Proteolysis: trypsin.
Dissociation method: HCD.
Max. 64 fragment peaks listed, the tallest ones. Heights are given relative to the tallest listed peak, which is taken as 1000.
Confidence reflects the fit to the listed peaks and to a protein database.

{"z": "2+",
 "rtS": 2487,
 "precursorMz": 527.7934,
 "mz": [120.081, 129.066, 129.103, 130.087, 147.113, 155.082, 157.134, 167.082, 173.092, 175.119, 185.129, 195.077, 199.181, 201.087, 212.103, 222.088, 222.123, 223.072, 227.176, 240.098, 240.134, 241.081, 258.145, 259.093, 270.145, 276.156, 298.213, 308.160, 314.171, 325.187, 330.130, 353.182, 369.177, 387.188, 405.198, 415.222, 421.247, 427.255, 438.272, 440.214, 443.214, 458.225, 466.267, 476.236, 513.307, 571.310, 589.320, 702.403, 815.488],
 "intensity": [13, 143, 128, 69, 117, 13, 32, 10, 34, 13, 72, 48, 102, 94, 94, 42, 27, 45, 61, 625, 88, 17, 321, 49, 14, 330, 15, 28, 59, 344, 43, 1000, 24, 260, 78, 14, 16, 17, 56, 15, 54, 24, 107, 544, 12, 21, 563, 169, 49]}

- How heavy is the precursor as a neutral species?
  First m/z − 1.00728, then × 2: 1053.572 Da.

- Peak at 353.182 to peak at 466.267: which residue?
  Measured gap 113.085 versus residue mass 113.084: a match to leucine or isoleucine (L/I).

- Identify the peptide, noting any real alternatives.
  [-17.0265]-QQLLLAEEK
Match confidence: near certain

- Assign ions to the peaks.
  {"b(3)": 353.18, "b(2)": 240.10, "y(5)": 589.32, "y(4)": 476.24, "a(3)": 325.19, "y(2)": 276.16, "y(2)-H2O": 258.15, "y(3)-H2O": 387.19, "y(6)": 702.40, "y(1)-H2O": 129.10, "y(1)": 147.11, "b(4)": 466.27, "internal LL-CO": 199.18, "a(2)": 212.10, "internal AE": 201.09, "y(3)": 405.20, "internal LA": 185.13, "y(1)-NH3": 130.09, "internal LL": 227.18, "internal LAE": 314.17, "a(4)": 438.27, "internal LAEE": 443.21, "internal EE": 259.09, "y(7)": 815.49, "b(2)-NH3": 223.07, "internal AEE": 330.13, "b(2)-H2O": 222.09, "internal AE-CO": 173.09, "internal LA-CO": 157.13, "y(4)-H2O": 458.23, "y(5)-H2O": 571.31, "internal EE-H2O": 241.08, "internal LLAE": 427.26, "internal LLA": 298.21}

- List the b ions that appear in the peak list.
  b2, b3 and b4.

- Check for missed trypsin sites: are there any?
  None present.

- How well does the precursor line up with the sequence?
  Taking 527.7926 as the calculated m/z, the error equals +1.5 ppm.